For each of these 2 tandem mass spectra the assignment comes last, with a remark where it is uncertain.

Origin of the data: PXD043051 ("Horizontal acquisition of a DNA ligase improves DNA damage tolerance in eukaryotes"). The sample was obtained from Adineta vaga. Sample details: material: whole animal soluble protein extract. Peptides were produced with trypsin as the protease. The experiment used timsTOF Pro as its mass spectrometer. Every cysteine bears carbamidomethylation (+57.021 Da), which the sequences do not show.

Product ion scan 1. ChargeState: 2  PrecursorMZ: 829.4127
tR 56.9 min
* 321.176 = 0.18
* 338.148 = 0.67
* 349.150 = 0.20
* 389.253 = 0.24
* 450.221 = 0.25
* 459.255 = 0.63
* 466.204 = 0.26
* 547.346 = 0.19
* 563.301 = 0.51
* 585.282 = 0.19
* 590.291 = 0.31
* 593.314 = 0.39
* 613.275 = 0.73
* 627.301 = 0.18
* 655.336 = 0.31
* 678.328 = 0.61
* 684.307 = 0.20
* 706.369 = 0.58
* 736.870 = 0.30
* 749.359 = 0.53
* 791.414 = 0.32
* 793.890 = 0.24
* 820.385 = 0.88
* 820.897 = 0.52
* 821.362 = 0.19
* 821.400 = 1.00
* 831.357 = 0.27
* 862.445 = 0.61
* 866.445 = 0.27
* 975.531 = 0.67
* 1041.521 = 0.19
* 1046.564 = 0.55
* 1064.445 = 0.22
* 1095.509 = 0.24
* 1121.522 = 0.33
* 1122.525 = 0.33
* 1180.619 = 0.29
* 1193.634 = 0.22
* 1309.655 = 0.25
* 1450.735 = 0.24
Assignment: ANYEFNKLDLESSK
Match probability: 0.70
Lower-ranked matches: ANYEFNKLDIESSK (0.30)
Leucine and isoleucine cannot be told apart here.
Observed mass: 1656.811 Da
Marked peaks (first sequence): 821.400 = p-NH3++ isotope, 678.328 = y6, 820.897 = p-NH3++, 563.301 = y5, 791.414 = y7, 655.336 = y11++, 736.870 = y12++, 1180.619 = y10, 450.221 = y4, 1309.655 = y11, 793.890 = y13++, 1095.509 = b9, 349.150 = b3, 321.176 = y3

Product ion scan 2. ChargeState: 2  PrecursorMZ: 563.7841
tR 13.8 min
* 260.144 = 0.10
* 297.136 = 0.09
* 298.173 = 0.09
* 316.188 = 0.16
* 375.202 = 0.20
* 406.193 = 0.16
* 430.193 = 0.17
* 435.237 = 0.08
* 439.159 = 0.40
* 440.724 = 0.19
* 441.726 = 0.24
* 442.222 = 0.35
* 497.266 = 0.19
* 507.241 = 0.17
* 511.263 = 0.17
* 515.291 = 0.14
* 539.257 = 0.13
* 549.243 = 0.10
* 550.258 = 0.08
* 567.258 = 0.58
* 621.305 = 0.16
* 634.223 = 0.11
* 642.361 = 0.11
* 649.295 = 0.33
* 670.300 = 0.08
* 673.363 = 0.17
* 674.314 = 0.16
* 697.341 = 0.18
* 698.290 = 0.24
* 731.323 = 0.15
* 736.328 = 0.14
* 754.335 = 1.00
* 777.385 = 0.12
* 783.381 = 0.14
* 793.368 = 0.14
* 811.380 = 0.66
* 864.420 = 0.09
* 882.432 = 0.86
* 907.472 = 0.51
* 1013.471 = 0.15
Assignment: LMKGEDHPLS
Match probability: 0.50
Lower-ranked matches: LMKGEDHPIS (0.50)
Leucine and isoleucine cannot be told apart here.
Observed mass: 1125.554 Da
Marked peaks (first sequence): 754.335 = y7, 882.432 = y8, 811.380 = b7, 439.159 = int(GEDH), 441.726 = y8++, 511.263 = b9++, 507.241 = y9++, 430.193 = int(KGED), 674.314 = b6, 316.188 = y3, 406.193 = b7++, 1013.471 = y9, 783.381 = a7, 736.328 = y7-H2O, 793.368 = b7-H2O, 260.144 = int(MK), 298.173 = y3-H2O, 864.420 = y8-H2O, 550.258 = y5-H2O, 435.237 = y4-H2O